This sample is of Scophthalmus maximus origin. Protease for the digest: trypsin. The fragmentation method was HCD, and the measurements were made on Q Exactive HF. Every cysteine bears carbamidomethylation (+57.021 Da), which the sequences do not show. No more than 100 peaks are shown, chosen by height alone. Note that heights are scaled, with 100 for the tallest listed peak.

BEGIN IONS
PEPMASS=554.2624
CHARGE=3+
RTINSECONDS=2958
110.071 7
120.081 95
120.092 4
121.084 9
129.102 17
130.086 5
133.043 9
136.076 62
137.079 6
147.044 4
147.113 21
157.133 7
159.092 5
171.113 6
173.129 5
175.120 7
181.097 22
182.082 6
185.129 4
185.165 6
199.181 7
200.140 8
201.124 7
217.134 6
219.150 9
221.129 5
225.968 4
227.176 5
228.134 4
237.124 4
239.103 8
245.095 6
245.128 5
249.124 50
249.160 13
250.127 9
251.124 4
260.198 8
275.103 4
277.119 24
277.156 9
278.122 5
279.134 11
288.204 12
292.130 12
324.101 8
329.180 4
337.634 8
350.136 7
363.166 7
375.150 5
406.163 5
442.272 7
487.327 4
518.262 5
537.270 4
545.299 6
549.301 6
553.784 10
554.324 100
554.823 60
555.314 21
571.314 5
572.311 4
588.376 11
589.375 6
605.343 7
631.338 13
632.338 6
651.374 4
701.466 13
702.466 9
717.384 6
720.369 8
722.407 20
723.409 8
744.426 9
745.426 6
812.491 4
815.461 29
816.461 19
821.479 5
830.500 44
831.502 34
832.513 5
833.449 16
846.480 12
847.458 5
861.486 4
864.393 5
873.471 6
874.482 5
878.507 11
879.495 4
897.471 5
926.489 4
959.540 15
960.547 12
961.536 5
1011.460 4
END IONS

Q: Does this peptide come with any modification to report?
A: None.

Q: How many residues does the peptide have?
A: It has 14 residues.

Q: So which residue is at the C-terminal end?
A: Lysine [K].

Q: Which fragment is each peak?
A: 147.113 = y1 | 260.198 = y2 | 651.374 = y5 | 722.407 = y6 | 821.479 = y7 | 878.507 = y8 | 324.101 = b2 | 129.102 = y1-H2O | 130.086 = y1-NH3 | 861.486 = y8-NH3 | 133.043 = imm C(cam) | 136.076 = imm Y | 137.079 = imm Y isotope | 723.409 = y6 isotope

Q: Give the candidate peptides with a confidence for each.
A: YCPTTCGVADYLLK
Confidence: high, 99%
Alternative assignments: none found
Likely interfering peptide: FEELTNLIK, 2+, precursor 553.81. Ions: 277.119 = b2 | 406.163 = b3 | 487.327 = y4 | 588.376 = y5 | 830.500 = y7 | 959.540 = y8